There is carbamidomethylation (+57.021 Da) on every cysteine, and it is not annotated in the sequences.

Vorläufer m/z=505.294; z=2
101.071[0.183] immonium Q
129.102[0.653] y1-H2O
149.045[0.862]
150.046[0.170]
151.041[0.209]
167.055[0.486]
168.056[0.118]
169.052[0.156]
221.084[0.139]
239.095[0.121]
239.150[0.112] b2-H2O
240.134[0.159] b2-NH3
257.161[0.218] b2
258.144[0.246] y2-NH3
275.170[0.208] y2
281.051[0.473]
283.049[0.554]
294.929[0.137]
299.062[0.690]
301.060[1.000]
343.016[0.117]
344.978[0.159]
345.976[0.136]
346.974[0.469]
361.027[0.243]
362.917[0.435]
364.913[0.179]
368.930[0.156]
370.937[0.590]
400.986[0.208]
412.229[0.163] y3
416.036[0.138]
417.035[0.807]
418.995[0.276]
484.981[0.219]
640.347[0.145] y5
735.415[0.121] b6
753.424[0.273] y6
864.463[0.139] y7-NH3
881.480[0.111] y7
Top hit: KQILDHQK
Certainty: almost certain
Monoisotopic mass: 1008.5716 Da
Matched intensity: 23%
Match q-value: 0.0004
Source protein: Mediator of replication checkpoint protein 1 (MRC1, P25588)
Observed mass: 1008.573 Da
Stretches of unproven order: L4-D5, Q7-K8

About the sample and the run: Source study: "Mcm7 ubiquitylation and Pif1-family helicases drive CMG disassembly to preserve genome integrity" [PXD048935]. Source species: Saccharomyces cerevisiae. The study asks which proteins partner with the F-box protein Dia2 of the SCF-Dia2 ubiquitin ligase in budding yeast, and which partners depend on the Dia2 TPR domain. Protein A-tagged Dia2 or Dia2∆TPR was immunoprecipitated from S-phase cell extracts. Controls were TAP tag alone and TAP-tagged Sld5 of the CMG helicase. Experimental condition: strain: W303 background; material: cell extract immunoprecipitate; time: mid S-phase; extract: IgG immunoprecipitation, gel lane cut into 40 slices. Protease for the digest: trypsin. MS/MS acquired on Orbitrap Exploris 480.